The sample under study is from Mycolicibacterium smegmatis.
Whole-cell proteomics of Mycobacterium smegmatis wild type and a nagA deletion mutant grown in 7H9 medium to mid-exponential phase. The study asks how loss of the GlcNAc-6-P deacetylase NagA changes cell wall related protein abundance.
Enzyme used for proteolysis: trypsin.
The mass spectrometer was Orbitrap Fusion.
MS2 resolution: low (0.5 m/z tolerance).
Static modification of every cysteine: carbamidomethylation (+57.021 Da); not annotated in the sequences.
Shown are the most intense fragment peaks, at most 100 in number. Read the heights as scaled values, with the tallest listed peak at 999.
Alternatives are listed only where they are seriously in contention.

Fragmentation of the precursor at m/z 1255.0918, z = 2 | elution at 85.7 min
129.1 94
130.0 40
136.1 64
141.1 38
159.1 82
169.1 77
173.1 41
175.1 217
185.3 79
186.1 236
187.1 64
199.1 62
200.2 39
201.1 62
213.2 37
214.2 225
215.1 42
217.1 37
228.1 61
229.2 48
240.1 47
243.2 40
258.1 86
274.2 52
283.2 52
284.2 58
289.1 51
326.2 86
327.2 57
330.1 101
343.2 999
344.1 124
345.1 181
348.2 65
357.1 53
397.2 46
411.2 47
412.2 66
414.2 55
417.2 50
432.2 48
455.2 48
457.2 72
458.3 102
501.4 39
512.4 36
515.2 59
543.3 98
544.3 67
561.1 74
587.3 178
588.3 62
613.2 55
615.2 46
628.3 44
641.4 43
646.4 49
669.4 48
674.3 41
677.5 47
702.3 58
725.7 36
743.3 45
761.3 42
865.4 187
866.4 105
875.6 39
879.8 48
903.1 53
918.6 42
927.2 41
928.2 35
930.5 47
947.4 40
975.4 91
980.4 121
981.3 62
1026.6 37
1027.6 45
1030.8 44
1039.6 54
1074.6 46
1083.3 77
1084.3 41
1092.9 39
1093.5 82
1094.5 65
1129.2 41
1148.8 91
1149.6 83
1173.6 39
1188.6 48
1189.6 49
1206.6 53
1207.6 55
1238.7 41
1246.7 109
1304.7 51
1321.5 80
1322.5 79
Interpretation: NVMSELSGEKIDIIDYDEDPAR, high, 99%
Modified residues: none; Molecular formula: C106H169N27O41S; Theoretical neutral mass: 2508.1690 Da; Precursor error: +0.0 ppm; Explained intensity: 52%; Bond coverage: 17 of 21; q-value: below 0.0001; Protein match: Transcription termination/antitermination protein NusA (nusA, I7G703); Protein positions: 245-266; Precursor neutral mass: 2508.169 Da; Residues whose order the peaks leave open: N1-V2, G8-E9, K10-I11, P20-A21
Fragment ions:
136.1 → immonium Y
175.1 → y1
186.1 → a2
214.2 → b2
228.1 → y2-H2O
326.2 → y3-NH3
343.2 → y3
345.1 → b3
414.2 → b4-H2O
432.2 → b4
458.3 → y4
543.3 → b5-H2O
587.3 → y5
588.3 → y5 M+1
674.3 → b6
702.3 → y6
743.3 → b7-H2O
761.3 → b7
865.4 → y7
866.4 → y7 M+1
930.5 → b9-NH3
947.4 → b9
975.4 → y17(2+)
980.4 → y8
981.3 → y8 M+1
1093.5 → y9
1094.5 → y9 M+1
1148.8 → y20(2+)
1188.6 → b11
1206.6 → y10
1321.5 → y11
1322.5 → y11 M+1